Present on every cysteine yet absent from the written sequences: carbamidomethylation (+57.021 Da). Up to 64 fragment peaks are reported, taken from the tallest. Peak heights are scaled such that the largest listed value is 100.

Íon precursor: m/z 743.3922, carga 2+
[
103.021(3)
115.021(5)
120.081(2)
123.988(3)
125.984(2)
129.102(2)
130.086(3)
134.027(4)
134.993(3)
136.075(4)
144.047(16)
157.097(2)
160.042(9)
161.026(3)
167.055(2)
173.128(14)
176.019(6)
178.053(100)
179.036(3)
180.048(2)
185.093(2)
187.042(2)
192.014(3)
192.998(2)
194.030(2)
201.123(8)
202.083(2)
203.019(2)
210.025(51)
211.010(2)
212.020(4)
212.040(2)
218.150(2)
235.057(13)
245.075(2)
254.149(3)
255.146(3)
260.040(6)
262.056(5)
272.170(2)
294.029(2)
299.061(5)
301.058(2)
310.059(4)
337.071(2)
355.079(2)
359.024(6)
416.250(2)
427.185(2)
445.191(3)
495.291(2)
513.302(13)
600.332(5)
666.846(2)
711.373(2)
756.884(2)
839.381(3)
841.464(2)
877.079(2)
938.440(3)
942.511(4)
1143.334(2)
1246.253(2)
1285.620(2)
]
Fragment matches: y2 = 218.150, y4 = 416.250, y5 = 513.302, y6 = 600.332, y8 = 841.464, y9 = 942.511, b2 = 201.123, b4 = 445.191, y1-H2O = 129.102, y1-NH3 = 130.086, y5-H2O = 495.291, y7-NH3 = 711.373, b4-H2O = 427.185, a2 = 173.128
Likeliest peptide: SLEDVTLQSPPTAK
Confidence in the match: firm
Precursor mass error: -1.6 ppm
Share of listed intensity explained: 17%
From protein: Coiled-coil domain-containing protein 39 (Ccdc39, Q9D5Y1)
Species: Mus musculus

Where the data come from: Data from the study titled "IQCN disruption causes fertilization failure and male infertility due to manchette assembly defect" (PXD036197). The sample was prepared from Mus musculus. The proteins underwent trypsin digestion. Instrument for these spectra: Q Exactive HF. Fragment peaks have been charge-reduced to 1+ wherever their charge could be determined.